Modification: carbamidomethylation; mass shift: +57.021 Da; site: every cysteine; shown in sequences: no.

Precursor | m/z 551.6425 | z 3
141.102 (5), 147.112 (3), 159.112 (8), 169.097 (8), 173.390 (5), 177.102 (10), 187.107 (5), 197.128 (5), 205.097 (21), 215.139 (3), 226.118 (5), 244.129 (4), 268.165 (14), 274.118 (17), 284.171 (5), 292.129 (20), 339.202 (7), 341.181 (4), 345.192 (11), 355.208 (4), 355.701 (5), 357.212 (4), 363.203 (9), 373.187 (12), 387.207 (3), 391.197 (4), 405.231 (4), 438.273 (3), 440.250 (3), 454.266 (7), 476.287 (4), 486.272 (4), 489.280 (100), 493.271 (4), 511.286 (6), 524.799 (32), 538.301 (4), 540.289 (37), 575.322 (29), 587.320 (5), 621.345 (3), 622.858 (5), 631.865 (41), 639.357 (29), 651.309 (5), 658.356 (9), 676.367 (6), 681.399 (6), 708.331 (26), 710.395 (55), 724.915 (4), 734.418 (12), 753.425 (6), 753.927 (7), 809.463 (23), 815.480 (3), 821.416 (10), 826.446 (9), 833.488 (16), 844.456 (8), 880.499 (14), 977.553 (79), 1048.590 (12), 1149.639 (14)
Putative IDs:
1) FGSVLTAPAVAVGQAHK (0.99)
Error: +0.7 ppm | Intensity explained: 86% | Taxon: Ferrimicrobium acidiphilum | Termini: one end was not made by the enzyme | Order taken from the database: G13-Q14
Fragment assignments:
141.102 5 int AP-CO
147.112 3 y1
159.112 8 int SV-CO
169.097 8 int AP
173.390 5 none
177.102 10 a2
187.107 5 int SV
197.128 5 int LT-H2O
205.097 21 b2
215.139 3 int LT
226.118 5 int GSV-H2O
244.129 4 int GSV
268.165 14 int PAV
274.118 17 b3-H2O
284.171 5 y2
292.129 20 b3
339.202 7 int APAV
341.181 4 int TAPA
345.192 11 none
355.208 4 y3
355.701 5 y7^2
357.212 4 int GSVL
363.203 9 a4
373.187 12 b4-H2O
387.207 3 none
391.197 4 b4
405.231 4 y8^2
438.273 3 int PAVAV
440.250 3 none
454.266 7 none
476.287 4 none
486.272 4 b5-H2O
489.280 100 y10^2
493.271 4 none
511.286 6 none
524.799 32 y11^2
538.301 4 none
540.289 37 y5
575.322 29 y12^2
587.320 5 b6-H2O
621.345 3 none
622.858 5 y13-H2O^2
631.865 41 y13^2
639.357 29 y6
651.309 5 none
658.356 9 b7-H2O
676.367 6 b7
681.399 6 y14^2
708.331 26 none
710.395 55 y7
724.915 4 y15^2
734.418 12 none
753.425 6 y16^2
753.927 7 y16^2 M+1
809.463 23 y8
815.480 3 none
821.416 10 none
826.446 9 b9-H2O
833.488 16 none
844.456 8 b9
880.499 14 y9
977.553 79 y10
1048.590 12 y11
1149.639 14 y12

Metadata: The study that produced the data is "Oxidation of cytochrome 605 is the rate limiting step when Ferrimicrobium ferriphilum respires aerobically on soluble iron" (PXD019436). In terms of species, the sample is from Ferrimicrobium acidiphilum DSM 19497. Sample details: run type: fraction series; strain: DSM 19497; material: cells; fraction: basic reverse phase fraction 02. Protein cleavage by trypsin. Acquisition details: instrument Orbitrap Fusion, fragmentation HCD.